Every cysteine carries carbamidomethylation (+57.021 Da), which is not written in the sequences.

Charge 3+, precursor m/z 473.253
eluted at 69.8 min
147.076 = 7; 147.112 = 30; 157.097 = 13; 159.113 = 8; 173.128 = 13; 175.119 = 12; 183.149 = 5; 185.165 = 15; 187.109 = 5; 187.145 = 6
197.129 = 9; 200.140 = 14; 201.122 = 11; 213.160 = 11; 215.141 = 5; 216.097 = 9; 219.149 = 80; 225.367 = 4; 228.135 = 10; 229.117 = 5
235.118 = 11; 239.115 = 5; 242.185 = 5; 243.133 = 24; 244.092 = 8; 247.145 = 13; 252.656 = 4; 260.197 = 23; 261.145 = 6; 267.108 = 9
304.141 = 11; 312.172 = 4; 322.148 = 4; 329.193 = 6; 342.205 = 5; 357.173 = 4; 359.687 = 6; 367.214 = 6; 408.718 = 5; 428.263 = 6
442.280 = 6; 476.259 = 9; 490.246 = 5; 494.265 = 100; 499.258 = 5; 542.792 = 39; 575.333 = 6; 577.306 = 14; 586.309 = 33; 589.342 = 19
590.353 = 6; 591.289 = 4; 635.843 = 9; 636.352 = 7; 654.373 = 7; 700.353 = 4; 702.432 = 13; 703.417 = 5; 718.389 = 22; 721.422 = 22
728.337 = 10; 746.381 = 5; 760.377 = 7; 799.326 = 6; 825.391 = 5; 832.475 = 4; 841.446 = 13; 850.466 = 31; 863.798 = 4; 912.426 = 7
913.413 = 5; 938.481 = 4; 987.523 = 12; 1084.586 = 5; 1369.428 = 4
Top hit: FVSPHEGFSGILK, high
Modified residues: none
Theoretical neutral mass: 1416.7402 Da
Explained intensity: 53%
Bonds covered: 9 of 12
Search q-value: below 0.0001
Measured neutral mass: 1416.737 Da
Peak annotations:
y1: 147.112
internal-VS-CO: 159.113
internal-VS: 187.109
y3++: 187.145
a2: 219.149
internal-PH: 235.118
internal-HE-CO: 239.115
y2-H2O: 242.185
b2: 247.145
y2: 260.197
internal-HE: 267.108
internal-SPH-H2O: 304.141
internal-SPH: 322.148
y9++: 494.265
y10++: 542.792
y11-H2O++: 577.306
y11++: 586.309
y12++: 635.843
y7-H2O: 703.417
y7: 721.422
y8: 850.466
y9: 987.523
y10: 1084.586
Likely interfering peptide: NELFLPGR/2 at m/z 473.26, with y1 175.119, b2 244.092, y3 329.193, b3 357.173, y4 442.280, y5 589.342, y6 702.432

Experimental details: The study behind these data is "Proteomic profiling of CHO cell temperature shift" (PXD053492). The sample derives from Cricetulus griseus. Sample conditions: strain: CHO-K1 (monoclonal antibody producing); material: cells; medium: SFM-II; treatment: 37 °C (no shift). Protein cleavage by trypsin. Instrument and fragmentation method: Orbitrap Eclipse, HCD.